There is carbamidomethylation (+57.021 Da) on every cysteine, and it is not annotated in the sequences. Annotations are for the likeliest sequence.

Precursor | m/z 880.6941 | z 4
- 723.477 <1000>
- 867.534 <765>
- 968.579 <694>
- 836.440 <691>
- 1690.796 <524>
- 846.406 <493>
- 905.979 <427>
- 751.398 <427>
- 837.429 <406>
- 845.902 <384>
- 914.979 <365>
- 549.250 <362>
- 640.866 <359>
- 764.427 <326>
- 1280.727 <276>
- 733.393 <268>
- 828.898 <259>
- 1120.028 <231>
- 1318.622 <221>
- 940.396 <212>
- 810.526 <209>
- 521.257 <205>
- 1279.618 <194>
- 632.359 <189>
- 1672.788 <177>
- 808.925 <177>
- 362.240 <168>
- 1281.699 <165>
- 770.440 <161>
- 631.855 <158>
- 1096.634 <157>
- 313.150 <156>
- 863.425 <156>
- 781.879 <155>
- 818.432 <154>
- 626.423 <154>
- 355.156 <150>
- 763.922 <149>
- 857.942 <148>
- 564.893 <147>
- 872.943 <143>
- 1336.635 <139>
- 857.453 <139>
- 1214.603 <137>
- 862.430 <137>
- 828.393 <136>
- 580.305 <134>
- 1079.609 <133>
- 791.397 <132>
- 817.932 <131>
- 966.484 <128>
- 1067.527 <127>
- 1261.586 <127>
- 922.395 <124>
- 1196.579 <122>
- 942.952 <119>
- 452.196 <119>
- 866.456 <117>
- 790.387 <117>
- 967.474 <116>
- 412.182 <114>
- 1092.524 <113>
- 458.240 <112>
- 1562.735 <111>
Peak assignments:
* 626.423 = y6
* 723.477 = y7
* 362.240 = y7^2
* 867.534 = y9
* 968.579 = y10
* 1096.634 = y11
* 1280.727 = y13
* 640.866 = y13^2
* 817.932 = y16^2
* 866.456 = y17^2
* 914.979 = y18^2
* 751.398 = b7
* 1279.618 = b13
* 1336.635 = b14
* 1562.735 = b16
* 781.879 = b16^2
* 1690.796 = b17
* 845.902 = b17^2
* 942.952 = b19^2
* 1120.028 = b22^2
* 1079.609 = y11-17
* 631.855 = y13-18^2
* 632.359 = y13-17^2
* 808.925 = y16-18^2
* 857.453 = y17-18^2
* 857.942 = y17-17^2
* 905.979 = y18-18^2
* 355.156 = b3-18
* 733.393 = b7-18
* 1318.622 = b14-18
* 1672.788 = b17-18
* 313.150 = internal PSQ
* 412.182 = internal GPEQ
* 452.196 = internal PPPC
* 549.250 = internal PPPPC
* 818.432 = y16^2 iso1
* 846.406 = b17^2 iso1
Top hit: EDKPPLAPSGGTEGPEQPPPPCPSQTGSPPVGLIK with an M+1 precursor (fairly confident, 90%)
Modifications: only the fixed ones
Elemental formula: C154H244N40O52S
Matched intensity: 67%
Cleavages seen: 13 of 34
From protein: Ataxin-2-like protein (ATXN2L, Q8WWM7)
Protein's organism: Homo sapiens
Residues whose order the peaks leave open: E1-A7, P8-E13, P15-E16, P20-C22, P23-S24, G27-S28, P30-K35

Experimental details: Organism of origin: Homo sapiens. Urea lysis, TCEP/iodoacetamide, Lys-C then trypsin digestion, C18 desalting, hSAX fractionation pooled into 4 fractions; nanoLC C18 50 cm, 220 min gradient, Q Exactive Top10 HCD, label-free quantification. Recorded for this sample: strain: NB4; material: cells; medium: RPMI-1640; method: label-free nanoLC-MS/MS, Q Exactive, Top10 HCD. Proteolysis was carried out with trypsin. Fragmentation: HCD.